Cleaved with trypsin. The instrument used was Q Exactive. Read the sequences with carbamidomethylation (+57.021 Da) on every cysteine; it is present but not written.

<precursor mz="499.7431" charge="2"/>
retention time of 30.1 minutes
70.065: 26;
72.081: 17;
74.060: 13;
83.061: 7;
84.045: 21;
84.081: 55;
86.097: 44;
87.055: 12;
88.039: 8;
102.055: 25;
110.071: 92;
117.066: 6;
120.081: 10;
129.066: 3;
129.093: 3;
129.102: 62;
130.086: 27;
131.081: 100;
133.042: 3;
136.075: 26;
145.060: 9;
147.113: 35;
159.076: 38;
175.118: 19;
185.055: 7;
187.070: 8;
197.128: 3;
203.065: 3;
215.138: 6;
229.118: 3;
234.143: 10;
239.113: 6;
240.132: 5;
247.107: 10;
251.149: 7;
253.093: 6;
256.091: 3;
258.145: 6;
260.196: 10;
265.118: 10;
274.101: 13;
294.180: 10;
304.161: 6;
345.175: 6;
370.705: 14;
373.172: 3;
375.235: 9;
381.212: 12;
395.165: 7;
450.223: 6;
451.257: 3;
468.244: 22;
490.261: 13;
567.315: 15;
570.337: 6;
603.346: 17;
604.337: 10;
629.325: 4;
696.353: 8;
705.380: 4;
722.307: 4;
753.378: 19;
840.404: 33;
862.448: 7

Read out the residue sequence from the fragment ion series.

The precursor is at m/z 499.7431, its charge is 2+, and its neutral mass is 997.472 Da.

From a start of water plus a proton (19.018), the y ions read from the C-terminal end:
y1 147.113: +128.095 = K
y2 294.180: +147.067 = F
y3 381.212: +87.032 = S
y4 468.244: +87.032 = S
y5 567.315: +99.071 = V
y6 696.353: +129.038 = E
y7 753.378: +57.025 = G
y8 840.404: +87.026 = S
Taking the last y ion from MH+ leaves 158.07 = maybe A + S, or G + T; order not shown

Together the steps give {158.07}SGEVSSFK, with each open stretch written as its mass.

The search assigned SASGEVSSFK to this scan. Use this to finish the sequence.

SA weighs 158.069, for the gap of 158.07.
Peptide mass: 997.472 Da (calculated).

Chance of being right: 99%
Ions assigned:
a2 131.081
y1-H2O 129.102
K-NH3 immonium 84.081
b2 159.076
y1 147.113
y8 840.404
y1-NH3 130.086
E immonium 102.055
y4 468.244
E-H2O immonium 84.045
y7 753.378
V immonium 72.081
y5 567.315
int(SGE) 274.101
y3 381.212
F immonium 120.081
y2 294.180
y6 696.353
int(SGEV) 373.172
int(SGE-H2O) 256.091